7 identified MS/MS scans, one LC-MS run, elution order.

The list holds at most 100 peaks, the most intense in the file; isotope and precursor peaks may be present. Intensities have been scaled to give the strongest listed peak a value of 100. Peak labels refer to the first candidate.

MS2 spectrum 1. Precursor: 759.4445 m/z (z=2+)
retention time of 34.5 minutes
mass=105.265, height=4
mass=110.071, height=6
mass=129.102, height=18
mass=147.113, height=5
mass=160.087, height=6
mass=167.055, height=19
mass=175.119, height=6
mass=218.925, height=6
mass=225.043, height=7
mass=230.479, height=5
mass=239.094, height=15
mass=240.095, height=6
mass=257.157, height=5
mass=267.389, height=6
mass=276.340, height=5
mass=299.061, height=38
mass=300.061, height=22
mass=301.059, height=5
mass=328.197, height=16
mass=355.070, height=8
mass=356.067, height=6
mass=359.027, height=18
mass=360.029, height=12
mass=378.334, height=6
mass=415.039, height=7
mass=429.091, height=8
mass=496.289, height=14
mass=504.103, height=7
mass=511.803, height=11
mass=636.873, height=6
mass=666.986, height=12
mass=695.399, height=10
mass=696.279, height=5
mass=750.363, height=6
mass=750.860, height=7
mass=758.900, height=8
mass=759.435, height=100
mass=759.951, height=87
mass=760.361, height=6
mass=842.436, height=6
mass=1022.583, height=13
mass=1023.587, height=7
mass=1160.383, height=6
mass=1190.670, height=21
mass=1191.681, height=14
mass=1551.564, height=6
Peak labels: 147.11 y1 +K | 1022.58 y11 | 511.80 y11++ | 1190.67 y13 +PA | 695.40 y16++ +GAA | 257.16 b3 +KGA | 328.20 b4 +A | 496.29 b6 +PA | 129.10 y1-H2O | 1023.59 y11 13C | 1191.68 y13 13C
Interpretation: KGAAPAPPGKTGPAVAK
Confidence: 90%
Explained intensity: 22%
From protein: Treacle protein (TCOF1, Q13428)
Organism: Homo sapiens

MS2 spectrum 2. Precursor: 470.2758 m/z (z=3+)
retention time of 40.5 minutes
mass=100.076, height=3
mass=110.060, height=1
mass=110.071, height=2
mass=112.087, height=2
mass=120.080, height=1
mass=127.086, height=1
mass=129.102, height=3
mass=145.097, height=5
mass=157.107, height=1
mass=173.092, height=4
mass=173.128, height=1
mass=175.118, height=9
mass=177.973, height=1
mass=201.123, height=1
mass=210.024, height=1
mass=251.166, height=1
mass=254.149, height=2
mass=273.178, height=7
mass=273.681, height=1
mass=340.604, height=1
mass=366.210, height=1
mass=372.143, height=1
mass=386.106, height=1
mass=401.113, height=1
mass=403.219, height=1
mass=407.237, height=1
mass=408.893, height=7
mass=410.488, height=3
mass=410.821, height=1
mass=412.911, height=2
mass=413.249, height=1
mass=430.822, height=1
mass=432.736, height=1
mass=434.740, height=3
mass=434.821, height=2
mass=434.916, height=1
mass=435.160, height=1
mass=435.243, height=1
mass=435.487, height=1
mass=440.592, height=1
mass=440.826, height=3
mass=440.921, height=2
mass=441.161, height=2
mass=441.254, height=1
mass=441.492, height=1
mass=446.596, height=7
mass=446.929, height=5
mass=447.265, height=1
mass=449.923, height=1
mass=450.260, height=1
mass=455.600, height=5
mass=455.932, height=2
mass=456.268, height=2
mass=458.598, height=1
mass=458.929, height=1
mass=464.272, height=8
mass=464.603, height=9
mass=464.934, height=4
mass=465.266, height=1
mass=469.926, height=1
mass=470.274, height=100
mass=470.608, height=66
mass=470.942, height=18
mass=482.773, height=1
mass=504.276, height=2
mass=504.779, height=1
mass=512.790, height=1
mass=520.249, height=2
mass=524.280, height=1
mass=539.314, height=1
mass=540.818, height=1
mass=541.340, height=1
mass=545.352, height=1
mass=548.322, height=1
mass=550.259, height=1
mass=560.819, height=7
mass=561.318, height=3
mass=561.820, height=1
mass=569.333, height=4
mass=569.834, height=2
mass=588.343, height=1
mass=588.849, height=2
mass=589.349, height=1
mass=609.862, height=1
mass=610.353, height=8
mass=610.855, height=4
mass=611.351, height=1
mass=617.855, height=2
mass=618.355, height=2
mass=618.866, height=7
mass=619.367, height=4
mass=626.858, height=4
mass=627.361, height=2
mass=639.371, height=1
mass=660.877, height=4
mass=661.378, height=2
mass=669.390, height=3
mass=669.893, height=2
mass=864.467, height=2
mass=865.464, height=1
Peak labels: 175.12 y1 +R | 545.35 y4 +TLR | 273.18 y4++ | 366.21 y6++ +GE | 434.74 y7++ +H | 512.79 y8++ +R | 569.33 y9++ +I | 618.87 y10++ +V | 412.91 y10+++ | 669.39 y11++ +T | 446.60 y11+++ | 173.09 b2 +AT | 541.34 b5 +VIR | 864.47 b8 +HGE | 432.74 b8++ | 617.86 b11++ +TLR | 157.11 y1-H2O | 504.28 y8-NH3++ | 560.82 y9-NH3++ | 609.86 y10-H2O++ | 610.35 y10-NH3++ | 660.88 y11-NH3++ | 254.15 b3-H2O | 145.10 a2 | 464.27 precursor-H2O+++ | 464.60 precursor-NH3+++ | 470.27 precursor+++ | 173.13 internal-TV-CO | 201.12 internal-TV | 110.07 Imm-H | 112.09 Imm-R-NH3 | 273.68 y4++ 13C | 413.25 y10+++ 13C | 446.93 y11+++ 13C | 447.27 y11+++ 13C2 | 464.93 precursor-NH3+++ 13C | 465.27 precursor-NH3+++ 13C2 | 470.61 precursor+++ 13C | 470.94 precursor+++ 13C2 | 504.78 y8-NH3++ 13C | 561.32 y9-NH3++ 13C | 561.82 y9-NH3++ 13C2 | 569.83 y9++ 13C | 610.86 y10-NH3++ 13C | 611.35 y10-NH3++ 13C2 | 618.36 b11++ 13C | 619.37 y10++ 13C | 661.38 y11-NH3++ 13C | 669.89 y11++ 13C | 865.46 b8 13C
Interpretation: ATVIRHGETLRR
Confidence: 99%
Explained intensity: 81%

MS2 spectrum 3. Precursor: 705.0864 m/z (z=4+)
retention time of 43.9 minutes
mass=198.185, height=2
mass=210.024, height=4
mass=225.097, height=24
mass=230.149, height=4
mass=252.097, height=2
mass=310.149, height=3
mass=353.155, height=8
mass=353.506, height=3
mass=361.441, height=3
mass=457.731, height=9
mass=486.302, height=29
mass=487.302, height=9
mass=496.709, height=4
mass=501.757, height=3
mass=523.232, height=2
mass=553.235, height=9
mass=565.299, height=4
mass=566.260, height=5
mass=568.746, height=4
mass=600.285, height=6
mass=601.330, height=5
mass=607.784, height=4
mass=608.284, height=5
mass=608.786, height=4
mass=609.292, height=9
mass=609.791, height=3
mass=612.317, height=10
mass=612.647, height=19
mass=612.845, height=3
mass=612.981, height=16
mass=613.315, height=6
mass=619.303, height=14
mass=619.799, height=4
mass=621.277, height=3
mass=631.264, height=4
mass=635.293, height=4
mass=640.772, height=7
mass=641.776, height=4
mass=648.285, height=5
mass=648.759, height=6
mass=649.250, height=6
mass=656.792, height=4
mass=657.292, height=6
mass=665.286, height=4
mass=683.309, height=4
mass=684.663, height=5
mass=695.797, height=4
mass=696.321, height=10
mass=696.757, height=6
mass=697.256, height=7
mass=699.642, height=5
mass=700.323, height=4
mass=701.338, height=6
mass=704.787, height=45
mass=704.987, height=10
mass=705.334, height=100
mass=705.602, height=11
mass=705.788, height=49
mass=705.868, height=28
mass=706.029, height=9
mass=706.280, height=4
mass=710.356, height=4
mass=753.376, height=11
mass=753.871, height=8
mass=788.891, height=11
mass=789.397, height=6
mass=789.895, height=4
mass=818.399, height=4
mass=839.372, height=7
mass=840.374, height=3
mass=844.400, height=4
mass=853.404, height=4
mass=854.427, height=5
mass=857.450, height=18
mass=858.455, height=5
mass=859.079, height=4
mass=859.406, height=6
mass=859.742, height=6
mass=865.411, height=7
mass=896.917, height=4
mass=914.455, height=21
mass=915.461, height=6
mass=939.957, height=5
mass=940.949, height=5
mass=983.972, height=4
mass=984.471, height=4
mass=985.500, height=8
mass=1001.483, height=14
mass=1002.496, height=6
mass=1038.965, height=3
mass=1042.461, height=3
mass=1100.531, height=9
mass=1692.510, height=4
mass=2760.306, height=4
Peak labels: 486.30 y4 | 601.33 y5 +D | 914.46 y8 +PSE | 457.73 y8++ | 1001.48 y9 +S | 565.30 y10++ +K | 753.38 y14++ | 788.89 y15++ +A | 939.96 y18++ +SSQ | 225.10 b2 +SH | 353.16 b3 +Q | 621.28 b12++ | 656.79 b13++ +A | 700.32 b14++ +S | 635.29 b19+++ | 701.34 y13-NH3++ | 844.40 y16-NH3++ | 648.29 b13-NH3++ | 487.30 y4 13C | 753.87 y14++ 13C | 789.40 y15++ 13C | 789.90 y15++ 13C2 | 915.46 y8 13C
Interpretation: SHQGEKNASSSQASTSTKSPSEDPLTR
Confidence: 90%
Explained intensity: 25%
From protein: Melanoma-associated antigen B2 (MAGEB2, O15479)
Organism: Homo sapiens

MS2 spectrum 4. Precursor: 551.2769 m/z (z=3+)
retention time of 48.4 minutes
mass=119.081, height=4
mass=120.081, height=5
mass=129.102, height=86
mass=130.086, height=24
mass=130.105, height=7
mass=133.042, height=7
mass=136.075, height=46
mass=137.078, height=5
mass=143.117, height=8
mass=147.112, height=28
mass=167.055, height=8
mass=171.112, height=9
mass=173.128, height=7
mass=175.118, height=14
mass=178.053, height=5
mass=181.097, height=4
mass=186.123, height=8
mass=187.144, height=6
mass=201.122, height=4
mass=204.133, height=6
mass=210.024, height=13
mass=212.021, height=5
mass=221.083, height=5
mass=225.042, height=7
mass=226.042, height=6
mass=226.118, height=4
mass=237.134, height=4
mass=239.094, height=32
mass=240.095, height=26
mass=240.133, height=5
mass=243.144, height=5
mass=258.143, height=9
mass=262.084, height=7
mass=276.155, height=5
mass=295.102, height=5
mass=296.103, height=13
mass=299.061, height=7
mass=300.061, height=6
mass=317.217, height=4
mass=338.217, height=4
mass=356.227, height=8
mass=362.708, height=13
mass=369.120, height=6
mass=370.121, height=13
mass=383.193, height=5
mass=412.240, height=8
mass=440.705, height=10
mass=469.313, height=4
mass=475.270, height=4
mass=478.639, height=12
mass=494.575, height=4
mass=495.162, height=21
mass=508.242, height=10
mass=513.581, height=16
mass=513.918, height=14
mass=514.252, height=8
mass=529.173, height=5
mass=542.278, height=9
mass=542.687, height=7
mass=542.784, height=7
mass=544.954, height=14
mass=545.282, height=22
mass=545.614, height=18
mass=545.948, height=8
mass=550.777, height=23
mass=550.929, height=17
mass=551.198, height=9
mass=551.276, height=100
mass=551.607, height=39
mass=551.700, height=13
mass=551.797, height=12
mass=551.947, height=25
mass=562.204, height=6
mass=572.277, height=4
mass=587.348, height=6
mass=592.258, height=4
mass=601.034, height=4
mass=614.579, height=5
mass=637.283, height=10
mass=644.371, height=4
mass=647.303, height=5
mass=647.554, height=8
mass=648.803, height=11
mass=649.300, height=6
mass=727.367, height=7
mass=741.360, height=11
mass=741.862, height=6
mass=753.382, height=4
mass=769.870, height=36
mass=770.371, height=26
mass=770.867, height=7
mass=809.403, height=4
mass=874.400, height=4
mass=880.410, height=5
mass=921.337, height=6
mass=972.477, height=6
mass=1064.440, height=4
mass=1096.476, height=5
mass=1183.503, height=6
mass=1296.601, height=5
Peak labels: 147.11 y1 +K | 276.16 y2 +E | 508.24 y4 +TM | 637.28 y5 +E | 383.19 y6++ +K | 880.41 y7 +D | 440.71 y7++ | 1096.48 y9 +SE | 1183.50 y10 +S | 592.26 y10++ | 1296.60 y11 +L | 648.80 y11++ | 741.36 y13++ +GK | 494.58 y13+++ | 769.87 y14++ +G | 513.58 y14+++ | 171.11 b2 +LG | 356.23 b4 +GK | 469.31 b5 +L | 129.10 y1-H2O | 130.09 y1-NH3 | 258.14 y2-H2O | 338.22 b4-H2O | 143.12 a2 | 551.28 precursor+++ | 243.14 internal-GGK | 130.11 y1-H2O 13C | 513.92 y14+++ 13C | 514.25 y14+++ 13C2 | 551.61 precursor+++ 13C | 551.95 precursor+++ 13C2 | 649.30 y11++ 13C | 741.86 y13++ 13C | 770.37 y14++ 13C | 770.87 y14++ 13C2
Interpretation: LGGKLSSEDKETMEK
Confidence: 99%
Explained intensity: 49%

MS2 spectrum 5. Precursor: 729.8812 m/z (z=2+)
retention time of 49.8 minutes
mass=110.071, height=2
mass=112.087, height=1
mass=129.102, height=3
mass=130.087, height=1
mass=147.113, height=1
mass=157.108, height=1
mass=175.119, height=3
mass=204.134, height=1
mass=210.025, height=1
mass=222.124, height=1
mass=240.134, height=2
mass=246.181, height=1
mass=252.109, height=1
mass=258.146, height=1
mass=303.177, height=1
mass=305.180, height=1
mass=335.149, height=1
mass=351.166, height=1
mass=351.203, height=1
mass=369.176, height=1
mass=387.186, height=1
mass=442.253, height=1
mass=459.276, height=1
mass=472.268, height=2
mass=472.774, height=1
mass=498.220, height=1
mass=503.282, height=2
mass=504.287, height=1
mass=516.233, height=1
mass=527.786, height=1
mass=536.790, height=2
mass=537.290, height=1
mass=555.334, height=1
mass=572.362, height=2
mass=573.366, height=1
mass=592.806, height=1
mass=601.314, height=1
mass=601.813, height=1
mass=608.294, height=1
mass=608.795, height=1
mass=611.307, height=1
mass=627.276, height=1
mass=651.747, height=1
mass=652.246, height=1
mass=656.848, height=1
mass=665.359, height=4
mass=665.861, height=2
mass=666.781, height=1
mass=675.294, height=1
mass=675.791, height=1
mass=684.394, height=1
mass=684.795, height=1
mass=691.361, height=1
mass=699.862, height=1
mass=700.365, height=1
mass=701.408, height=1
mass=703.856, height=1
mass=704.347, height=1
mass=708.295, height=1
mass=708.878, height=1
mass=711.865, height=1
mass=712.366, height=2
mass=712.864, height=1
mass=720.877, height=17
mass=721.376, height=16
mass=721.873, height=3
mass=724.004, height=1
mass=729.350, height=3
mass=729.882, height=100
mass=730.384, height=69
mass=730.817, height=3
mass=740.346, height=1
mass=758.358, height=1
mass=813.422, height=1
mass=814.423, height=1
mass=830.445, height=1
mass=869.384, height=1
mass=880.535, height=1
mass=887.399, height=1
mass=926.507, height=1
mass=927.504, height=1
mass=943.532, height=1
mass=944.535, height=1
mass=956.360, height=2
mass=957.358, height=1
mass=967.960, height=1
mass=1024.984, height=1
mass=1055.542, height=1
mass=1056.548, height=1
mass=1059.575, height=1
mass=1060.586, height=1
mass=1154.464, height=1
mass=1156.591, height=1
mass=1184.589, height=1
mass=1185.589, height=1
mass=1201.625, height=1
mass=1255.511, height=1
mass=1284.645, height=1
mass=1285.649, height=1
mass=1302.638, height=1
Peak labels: 175.12 y1 +R | 303.18 y2 +Q | 459.28 y3 +R | 572.36 y4 +I | 701.41 y5 +E | 351.20 y5++ | 830.45 y6 +E | 943.53 y7 +L | 472.27 y7++ | 536.79 y8++ +E | 1201.63 y9 +E | 601.31 y9++ | 665.36 y10++ +K | 258.15 b2 +EK | 387.19 b3 +E | 516.23 b4 +E | 758.36 b6 +LE | 887.40 b7 +E | 1156.59 b9 +IR | 1284.65 b10 +Q | 157.11 y1-H2O | 442.25 y3-NH3 | 555.33 y4-NH3 | 813.42 y6-NH3 | 926.51 y7-NH3 | 1055.54 y8-NH3 | 527.79 y8-H2O++ | 1184.59 y9-NH3 | 592.81 y9-NH3++ | 656.85 y10-NH3++ | 240.13 b2-H2O | 369.18 b3-H2O | 498.22 b4-H2O | 611.31 b5-H2O | 740.35 b6-H2O | 869.38 b7-H2O | 720.88 precursor-H2O++ | 729.88 precursor++ | 112.09 Imm-R-NH3 | 472.77 y7++ 13C | 537.29 y8++ 13C | 573.37 y4 13C | 601.81 y9++ 13C | 665.86 y10++ 13C | 721.38 precursor-H2O++ 13C | 721.87 precursor-H2O++ 13C2 | 730.38 precursor++ 13C | 814.42 y6-NH3 13C | 927.50 y7-NH3 13C | 944.54 y7 13C | 1056.55 y8-NH3 13C | 1185.59 y9-NH3 13C | 1285.65 b10 13C
Interpretation: EKEELEEIRQR
Confidence: 99%
Explained intensity: 87%

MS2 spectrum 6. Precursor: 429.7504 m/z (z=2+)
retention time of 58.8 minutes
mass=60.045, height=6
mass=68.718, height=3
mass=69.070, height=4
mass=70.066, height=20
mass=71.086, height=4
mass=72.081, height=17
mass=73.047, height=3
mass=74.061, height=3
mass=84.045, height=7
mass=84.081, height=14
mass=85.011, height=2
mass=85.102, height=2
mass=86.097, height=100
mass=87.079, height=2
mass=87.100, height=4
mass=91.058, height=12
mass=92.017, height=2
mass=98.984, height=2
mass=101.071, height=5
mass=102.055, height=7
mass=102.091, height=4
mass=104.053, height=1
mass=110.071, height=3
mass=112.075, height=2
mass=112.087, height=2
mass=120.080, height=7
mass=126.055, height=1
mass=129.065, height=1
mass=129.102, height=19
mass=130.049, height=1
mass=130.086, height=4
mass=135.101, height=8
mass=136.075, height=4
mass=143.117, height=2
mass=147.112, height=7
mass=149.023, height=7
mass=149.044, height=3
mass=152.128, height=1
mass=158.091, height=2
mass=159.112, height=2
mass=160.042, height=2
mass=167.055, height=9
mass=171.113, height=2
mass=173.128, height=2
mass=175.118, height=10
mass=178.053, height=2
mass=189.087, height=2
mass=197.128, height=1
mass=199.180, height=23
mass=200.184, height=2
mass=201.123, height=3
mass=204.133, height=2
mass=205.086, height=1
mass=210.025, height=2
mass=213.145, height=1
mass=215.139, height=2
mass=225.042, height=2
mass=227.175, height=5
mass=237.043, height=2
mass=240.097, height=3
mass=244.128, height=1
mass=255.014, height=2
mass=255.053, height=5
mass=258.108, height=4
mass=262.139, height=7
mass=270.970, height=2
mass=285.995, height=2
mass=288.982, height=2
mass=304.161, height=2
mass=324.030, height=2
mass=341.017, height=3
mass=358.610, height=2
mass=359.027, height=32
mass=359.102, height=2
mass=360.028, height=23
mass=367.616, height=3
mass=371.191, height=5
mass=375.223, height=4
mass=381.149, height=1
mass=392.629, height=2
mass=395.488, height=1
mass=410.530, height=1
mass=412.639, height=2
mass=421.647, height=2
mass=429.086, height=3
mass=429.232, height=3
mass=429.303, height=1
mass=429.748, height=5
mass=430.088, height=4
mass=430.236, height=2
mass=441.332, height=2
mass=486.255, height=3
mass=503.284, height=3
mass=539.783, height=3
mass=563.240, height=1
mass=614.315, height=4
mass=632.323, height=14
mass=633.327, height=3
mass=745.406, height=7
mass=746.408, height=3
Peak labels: 147.11 y1 +K | 262.14 y2 +D | 375.22 y3 +I | 503.28 y4 +Q | 632.32 y5 +E | 745.41 y6 +L | 227.18 b2 +IL | 129.10 y1-H2O | 130.09 y1-NH3 | 244.13 y2-H2O | 486.26 y4-NH3 | 614.32 y5-H2O | 199.18 a2 | 429.75 precursor++ | 371.19 internal-LEQ | 84.05 Imm-E-H2O | 84.08 Imm-K-NH3 | 86.10 Imm-L/I | 101.07 Imm-Q | 102.06 Imm-E | 87.10 Imm-L/I 13C | 200.18 a2 13C | 633.33 y5 13C | 746.41 y6 13C
Interpretation: ILEQIDK
Confidence: 98%
Explained intensity: 46%

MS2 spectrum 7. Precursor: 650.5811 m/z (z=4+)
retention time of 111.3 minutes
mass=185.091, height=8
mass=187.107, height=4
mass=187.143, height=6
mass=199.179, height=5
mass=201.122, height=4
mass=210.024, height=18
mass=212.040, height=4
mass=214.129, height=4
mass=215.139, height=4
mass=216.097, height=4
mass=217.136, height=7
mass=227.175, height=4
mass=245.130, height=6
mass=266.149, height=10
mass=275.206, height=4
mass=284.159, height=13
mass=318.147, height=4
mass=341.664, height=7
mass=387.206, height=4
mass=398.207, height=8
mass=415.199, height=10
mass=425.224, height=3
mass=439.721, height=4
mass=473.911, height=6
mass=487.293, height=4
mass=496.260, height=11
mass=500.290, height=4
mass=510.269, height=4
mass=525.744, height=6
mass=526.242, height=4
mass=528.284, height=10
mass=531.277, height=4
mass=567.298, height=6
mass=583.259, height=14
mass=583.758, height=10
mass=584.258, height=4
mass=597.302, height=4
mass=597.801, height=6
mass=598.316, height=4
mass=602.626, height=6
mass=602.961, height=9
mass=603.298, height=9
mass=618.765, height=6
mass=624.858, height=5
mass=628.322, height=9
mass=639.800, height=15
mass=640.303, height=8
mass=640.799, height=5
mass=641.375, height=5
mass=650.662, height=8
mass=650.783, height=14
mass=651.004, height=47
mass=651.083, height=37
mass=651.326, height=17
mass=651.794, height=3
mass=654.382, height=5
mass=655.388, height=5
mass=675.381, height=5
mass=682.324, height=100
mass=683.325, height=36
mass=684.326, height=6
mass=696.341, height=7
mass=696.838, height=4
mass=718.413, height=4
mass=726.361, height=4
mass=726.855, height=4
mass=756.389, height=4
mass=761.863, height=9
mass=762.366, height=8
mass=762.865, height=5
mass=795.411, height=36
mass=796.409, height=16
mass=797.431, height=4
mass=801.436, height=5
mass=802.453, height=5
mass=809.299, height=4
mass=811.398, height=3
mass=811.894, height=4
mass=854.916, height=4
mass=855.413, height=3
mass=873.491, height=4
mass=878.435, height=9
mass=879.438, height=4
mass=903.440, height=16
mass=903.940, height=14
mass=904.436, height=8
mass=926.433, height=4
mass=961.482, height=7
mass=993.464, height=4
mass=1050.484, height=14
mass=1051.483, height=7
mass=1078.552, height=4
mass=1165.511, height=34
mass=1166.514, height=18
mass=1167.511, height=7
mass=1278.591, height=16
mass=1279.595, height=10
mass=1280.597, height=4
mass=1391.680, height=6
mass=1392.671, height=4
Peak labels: 275.21 y2 +KK | 718.41 y6 | 878.44 y7 +C(cam) | 439.72 y7++ | 993.46 y8 +D | 1050.48 y9 +G | 525.74 y9++ | 214.13 b2 +GR | 425.22 b4 +PN | 496.26 b5 +A | 567.30 b6 +A | 682.32 b7 +D | 341.66 b7++ | 795.41 b8 +L | 398.21 b8++ | 1078.55 b11 +PSV | 961.48 b10-H2O | 266.15 internal-PSV-H2O | 284.16 internal-PSV | 318.15 internal-SVM | 415.20 internal-PSVM | 528.28 internal-PSVML | 526.24 y9++ 13C | 683.33 b7 13C | 684.33 b7 13C2 | 796.41 b8 13C | 879.44 y7 13C | 1051.48 y9 13C
Interpretation: GRPNAADLPSVMLLNGDC(cam)SENLKK
Confidence: 99%
Explained intensity: 38%
From protein: Clustered mitochondria protein homolog (Cluh, A0A0R4J140)
Organism: Mus musculus

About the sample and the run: The study covers Homo sapiens and Mus musculus. The peptides come from proteins digested with trypsin. Data acquired on Q Exactive.